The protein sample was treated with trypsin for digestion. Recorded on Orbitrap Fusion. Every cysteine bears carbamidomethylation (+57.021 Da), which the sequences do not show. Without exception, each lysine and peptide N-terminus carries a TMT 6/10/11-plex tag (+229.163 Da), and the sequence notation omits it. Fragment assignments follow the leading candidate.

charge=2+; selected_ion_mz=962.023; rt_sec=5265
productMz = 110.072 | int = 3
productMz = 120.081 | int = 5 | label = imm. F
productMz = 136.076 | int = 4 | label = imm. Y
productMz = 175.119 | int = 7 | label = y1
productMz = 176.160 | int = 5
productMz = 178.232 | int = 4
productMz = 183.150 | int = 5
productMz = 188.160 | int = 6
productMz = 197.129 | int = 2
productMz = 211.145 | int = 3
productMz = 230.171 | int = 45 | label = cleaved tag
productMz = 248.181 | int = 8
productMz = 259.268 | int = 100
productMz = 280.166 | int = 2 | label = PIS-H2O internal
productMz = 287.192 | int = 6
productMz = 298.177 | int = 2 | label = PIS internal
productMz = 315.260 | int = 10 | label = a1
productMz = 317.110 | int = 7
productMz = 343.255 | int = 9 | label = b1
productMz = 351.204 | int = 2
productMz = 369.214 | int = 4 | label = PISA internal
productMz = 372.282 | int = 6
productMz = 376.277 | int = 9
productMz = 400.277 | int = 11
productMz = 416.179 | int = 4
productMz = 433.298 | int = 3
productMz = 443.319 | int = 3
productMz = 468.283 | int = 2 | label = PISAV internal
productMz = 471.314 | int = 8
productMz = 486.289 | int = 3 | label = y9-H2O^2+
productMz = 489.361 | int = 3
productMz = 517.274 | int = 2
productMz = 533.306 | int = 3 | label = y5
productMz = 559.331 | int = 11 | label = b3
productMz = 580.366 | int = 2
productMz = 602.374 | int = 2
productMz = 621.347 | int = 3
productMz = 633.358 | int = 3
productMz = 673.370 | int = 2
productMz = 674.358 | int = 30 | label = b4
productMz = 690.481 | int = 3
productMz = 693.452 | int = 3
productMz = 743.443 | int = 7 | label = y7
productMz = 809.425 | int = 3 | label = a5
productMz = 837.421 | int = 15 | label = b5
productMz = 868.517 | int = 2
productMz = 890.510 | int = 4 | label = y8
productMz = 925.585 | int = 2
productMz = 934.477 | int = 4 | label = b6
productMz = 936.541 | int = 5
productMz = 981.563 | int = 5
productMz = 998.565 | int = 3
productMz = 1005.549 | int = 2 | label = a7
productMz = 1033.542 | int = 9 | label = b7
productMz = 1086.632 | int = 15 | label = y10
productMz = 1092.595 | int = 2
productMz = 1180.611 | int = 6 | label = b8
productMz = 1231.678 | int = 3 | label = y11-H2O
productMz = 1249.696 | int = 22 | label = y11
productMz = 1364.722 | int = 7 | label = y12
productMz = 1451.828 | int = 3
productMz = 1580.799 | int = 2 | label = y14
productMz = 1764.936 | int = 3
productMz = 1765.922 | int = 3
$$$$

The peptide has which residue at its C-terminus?
Arginine (R).

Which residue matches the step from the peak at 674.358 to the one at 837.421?
A difference of 163.063 is observed; it matches tyrosine (Y), residue mass 163.063.

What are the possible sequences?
{"LTDDYPVFPISAVTR": "near certain, 99%"}

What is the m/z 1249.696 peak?
m/z: 1249.696 | Ion: y11 | Description: the last 11 residues (YPVFPISAVTR), charge 1+